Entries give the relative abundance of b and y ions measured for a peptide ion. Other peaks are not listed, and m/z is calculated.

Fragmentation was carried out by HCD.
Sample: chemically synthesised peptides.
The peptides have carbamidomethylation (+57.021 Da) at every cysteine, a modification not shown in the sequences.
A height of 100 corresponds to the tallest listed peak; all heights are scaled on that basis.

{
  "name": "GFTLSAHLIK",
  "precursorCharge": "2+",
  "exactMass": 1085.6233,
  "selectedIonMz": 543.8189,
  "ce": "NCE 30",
  "peaks": [[147.113, 20, "y1"], [205.097, 40, "b2"], [260.197, 12, "y2"], [306.145, 42, "b3"], [334.708, 2, "y6^2"], [373.281, 9, "y3"], [391.250, 8, "y7^2"], [419.229, 1, "b4"], [441.774, 26, "y8^2"], [510.340, 12, "y4"], [515.308, 4, "y9^2"], [577.298, 1, "b6"], [581.377, 19, "y5"], [668.409, 100, "y6"], [714.357, 4, "b7"], [781.493, 48, "y7"], [827.441, 9, "b8"], [882.541, 56, "y8"], [940.525, 6, "b9"]]
}

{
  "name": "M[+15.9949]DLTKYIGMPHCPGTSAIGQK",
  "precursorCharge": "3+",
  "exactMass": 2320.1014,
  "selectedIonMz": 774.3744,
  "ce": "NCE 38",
  "peaks": [[147.113, 59, "y1"], [263.070, 54, "b2"], [275.171, 6, "y2"], [332.193, 40, "y3"], [376.154, 35, "b3"], [445.277, 16, "y4"], [477.201, 6, "b4"], [578.282, 10, "y11^2"], [603.346, 6, "y6"], [626.809, 6, "y12^2"], [761.415, 20, "y8"], [858.468, 100, "y9"], [938.465, 8, "b8"], [1018.499, 22, "y10"], [1069.506, 18, "b9"], [1252.610, 8, "y12"]]
}

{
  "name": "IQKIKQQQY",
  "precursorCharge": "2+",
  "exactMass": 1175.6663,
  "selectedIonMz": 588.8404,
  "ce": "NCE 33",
  "peaks": [[182.081, 9, "y1"], [242.150, 57, "b2"], [310.140, 13, "y2"], [370.245, 14, "b3"], [434.274, 7, "b7^2"], [468.269, 18, "y7^2"], [483.329, 21, "b4"], [498.303, 7, "b8^2"], [532.298, 16, "y8^2"], [566.257, 6, "y4"], [694.352, 47, "y5"], [807.436, 36, "y6"], [867.541, 13, "b7"], [935.531, 100, "y7"], [1063.589, 7, "y8"]]
}

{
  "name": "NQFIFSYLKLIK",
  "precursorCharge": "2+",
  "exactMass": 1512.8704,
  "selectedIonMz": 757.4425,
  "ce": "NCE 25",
  "peaks": [[147.113, 19, "y1"], [243.109, 93, "b2"], [260.197, 9, "y2"], [373.281, 11, "y3"], [390.177, 86, "b3"], [501.376, 8, "y4"], [503.261, 29, "b4"], [506.315, 2, "y8^2"], [562.858, 1, "y9^2"], [571.306, 3, "b9^2"], [614.460, 6, "y5"], [627.848, 9, "b10^2"], [636.392, 21, "y10^2"], [650.330, 7, "b5"], [700.421, 10, "y11^2"], [737.362, 2, "b6"], [777.523, 11, "y6"], [864.555, 35, "y7"], [900.425, 1, "b7"], [1011.624, 100, "y8"], [1013.509, 4, "b8"], [1124.708, 54, "y9"], [1141.604, 3, "b9"], [1254.688, 12, "b10"], [1271.776, 73, "y10"], [1367.772, 15, "b11"]]
}

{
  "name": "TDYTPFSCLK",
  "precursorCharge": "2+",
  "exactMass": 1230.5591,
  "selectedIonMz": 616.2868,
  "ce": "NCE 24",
  "peaks": [[147.113, 2, "y1"], [217.082, 22, "b2"], [260.197, 1, "y2"], [376.194, 14, "y6^2"], [380.145, 20, "b3"], [420.228, 1, "y3"], [426.718, 3, "y7^2"], [481.193, 22, "b4"], [507.260, 4, "y4"], [508.250, 3, "y8^2"], [578.246, 1, "b5"], [654.328, 3, "y5"], [751.381, 100, "y6"], [852.428, 26, "y7"], [1015.492, 26, "y8"], [1130.519, 3, "y9"]]
}

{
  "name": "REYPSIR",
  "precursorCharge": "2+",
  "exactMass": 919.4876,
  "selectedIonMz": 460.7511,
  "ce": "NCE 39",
  "peaks": [[175.119, 100, "y1"], [286.151, 12, "b2"], [288.203, 8, "y2"], [449.214, 38, "b3"], [472.288, 33, "y4"], [633.299, 52, "b5"], [635.351, 39, "y5"], [746.383, 12, "b6"], [764.394, 33, "y6"]]
}

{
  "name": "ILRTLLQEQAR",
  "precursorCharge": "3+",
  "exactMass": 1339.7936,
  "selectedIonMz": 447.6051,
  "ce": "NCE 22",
  "peaks": [[175.119, 8, "y1"], [187.611, 1, "y3^2"], [227.175, 8, "b2"], [246.156, 13, "y2"], [252.132, 2, "y4^2"], [299.208, 14, "b5^2"], [316.162, 16, "y5^2"], [355.750, 19, "b6^2"], [372.704, 10, "y6^2"], [374.215, 37, "y3"], [383.277, 5, "b3"], [419.779, 26, "b7^2"], [484.300, 15, "b8^2"], [503.257, 100, "y4"], [557.820, 48, "y9^2"], [597.408, 87, "b5"], [631.316, 87, "y5"], [710.492, 56, "b6"], [744.400, 7, "y6"], [838.551, 13, "b7"]]
}

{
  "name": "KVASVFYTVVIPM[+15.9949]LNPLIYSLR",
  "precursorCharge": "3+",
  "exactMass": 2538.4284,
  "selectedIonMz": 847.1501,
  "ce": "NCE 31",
  "peaks": [[175.119, 13, "y1"], [448.747, 8, "b8^2"], [485.308, 9, "b5"], [538.298, 15, "y4"], [651.382, 8, "y5"], [666.871, 100, "y11^2"], [723.413, 7, "y12^2"], [795.440, 11, "b7"], [861.519, 71, "y7"], [896.488, 18, "b8"], [975.562, 28, "y8"], [995.556, 41, "b9"], [1088.646, 26, "y9"], [1094.625, 46, "b10"], [1207.708, 33, "b11"], [1332.734, 65, "y11"]]
}

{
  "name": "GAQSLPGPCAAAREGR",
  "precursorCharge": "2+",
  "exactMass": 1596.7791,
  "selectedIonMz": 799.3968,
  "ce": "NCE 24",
  "peaks": [[175.119, 22, "y1"], [232.140, 58, "y2"], [344.156, 20, "b4"], [457.241, 21, "b5"], [571.280, 100, "y11^2"], [671.338, 19, "y13^2"], [1141.553, 82, "y11"], [1366.653, 47, "b14"]]
}

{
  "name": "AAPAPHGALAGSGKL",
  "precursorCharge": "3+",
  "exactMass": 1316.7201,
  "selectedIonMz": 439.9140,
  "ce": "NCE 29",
  "peaks": [[132.102, 14, "y1"], [143.081, 100, "b2"], [202.629, 2, "y4^2"], [231.140, 1, "y5^2"], [240.134, 3, "b3"], [260.197, 19, "y2"], [301.656, 2, "b7^2"], [311.171, 1, "b4"], [317.218, 16, "y3"], [408.224, 3, "b5"], [455.759, 46, "y10^2"], [461.272, 82, "y5"], [504.285, 97, "y11^2"], [532.309, 71, "y6"], [539.804, 19, "y12^2"], [588.330, 47, "y13^2"], [602.305, 2, "b7"], [623.849, 2, "y14^2"], [645.393, 21, "y7"], [673.342, 2, "b8"], [773.452, 32, "y9"], [910.510, 7, "y10"], [1007.563, 11, "y11"], [1078.600, 1, "y12"]]
}

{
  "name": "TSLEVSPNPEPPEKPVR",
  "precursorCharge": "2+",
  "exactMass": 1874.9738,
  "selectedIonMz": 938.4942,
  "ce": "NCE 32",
  "peaks": [[175.119, 17, "y1"], [189.087, 7, "b2"], [302.171, 9, "b3"], [371.240, 22, "y3"], [431.214, 39, "b4"], [499.335, 20, "y4"], [524.793, 12, "y9^2"], [530.282, 11, "b5"], [581.814, 4, "y10^2"], [617.314, 7, "b6"], [628.378, 2, "y5"], [630.341, 27, "y11^2"], [673.857, 15, "y12^2"], [714.367, 2, "b7"], [723.391, 4, "y13^2"], [725.430, 10, "y6"], [787.912, 3, "y14^2"], [822.483, 100, "y7"], [844.454, 3, "y15^2"], [951.526, 4, "y8"], [1048.579, 42, "y9"], [1054.505, 4, "b10"], [1162.621, 10, "y10"], [1259.674, 77, "y11"], [1346.706, 42, "y12"], [1445.775, 9, "y13"], [1574.817, 3, "y14"]]
}

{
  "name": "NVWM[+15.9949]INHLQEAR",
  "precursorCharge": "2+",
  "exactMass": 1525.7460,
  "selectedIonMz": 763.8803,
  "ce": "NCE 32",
  "peaks": [[175.119, 21, "y1"], [214.119, 54, "b2"], [246.156, 55, "y2"], [375.199, 16, "y3"], [377.204, 5, "y6^2"], [400.198, 41, "b3"], [434.225, 6, "y7^2"], [490.767, 8, "y8^2"], [503.257, 35, "y4"], [547.233, 28, "b4"], [564.285, 19, "y9^2"], [616.341, 44, "y5"], [657.325, 76, "y10^2"], [660.317, 5, "b5"], [706.859, 9, "y11^2"], [753.400, 53, "y6"], [774.360, 3, "b6"], [867.443, 100, "y7"], [911.419, 5, "b7"], [980.527, 80, "y8"], [1024.503, 5, "b8"], [1127.563, 30, "y9"], [1152.562, 2, "b9"], [1281.604, 6, "b10"], [1313.642, 20, "y10"], [1352.642, 2, "b11"]]
}